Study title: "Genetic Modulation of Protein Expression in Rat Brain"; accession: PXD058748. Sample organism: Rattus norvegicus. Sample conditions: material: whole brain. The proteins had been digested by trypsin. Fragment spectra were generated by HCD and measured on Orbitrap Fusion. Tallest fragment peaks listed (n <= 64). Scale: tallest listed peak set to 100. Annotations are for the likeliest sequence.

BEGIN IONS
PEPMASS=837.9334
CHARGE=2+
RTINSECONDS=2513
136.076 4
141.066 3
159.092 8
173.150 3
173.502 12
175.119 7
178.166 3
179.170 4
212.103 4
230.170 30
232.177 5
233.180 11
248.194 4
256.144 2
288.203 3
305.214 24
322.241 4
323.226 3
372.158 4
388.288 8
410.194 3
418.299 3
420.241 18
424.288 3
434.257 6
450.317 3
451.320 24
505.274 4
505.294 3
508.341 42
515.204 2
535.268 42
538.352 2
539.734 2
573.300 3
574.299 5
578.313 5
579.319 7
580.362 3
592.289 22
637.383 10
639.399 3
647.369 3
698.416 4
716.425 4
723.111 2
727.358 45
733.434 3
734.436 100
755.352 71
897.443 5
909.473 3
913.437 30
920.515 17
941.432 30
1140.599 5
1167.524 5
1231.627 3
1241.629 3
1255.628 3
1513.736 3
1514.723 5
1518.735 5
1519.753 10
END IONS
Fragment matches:
- y_1 +K(tmtpro), 451.32
- y_2 +G, 508.34
- y_3 +E, 637.38
- y_4 +P, 734.44
- y_5 +W, 920.52
- y_7 +GY, 1140.60
- y_8 +D, 1255.63
- b_1 +(tmtpro)-D, 420.24
- b_2 +D, 535.27
- b_3 +G, 592.29
- b_4 +Y, 755.35
- b_5 +W, 941.43
- b_7 +PE, 1167.52
- y_4-H2O, 716.43
- a_4, 727.36
- a_5, 913.44
- Imm-Y, 136.08
- Imm-W, 159.09
- intact tag, 305.21
ID: (tmtpro)-DDGYWPEGK(tmtpro) 99%
Modifications: a TMTpro tag on the N-terminus and a TMTpro tag on K9
Precursor mass error: -1.4 ppm
Protein: Scaffold attachment factor B2 (Safb2, A0A8I6AJV7)
Order taken from the database: none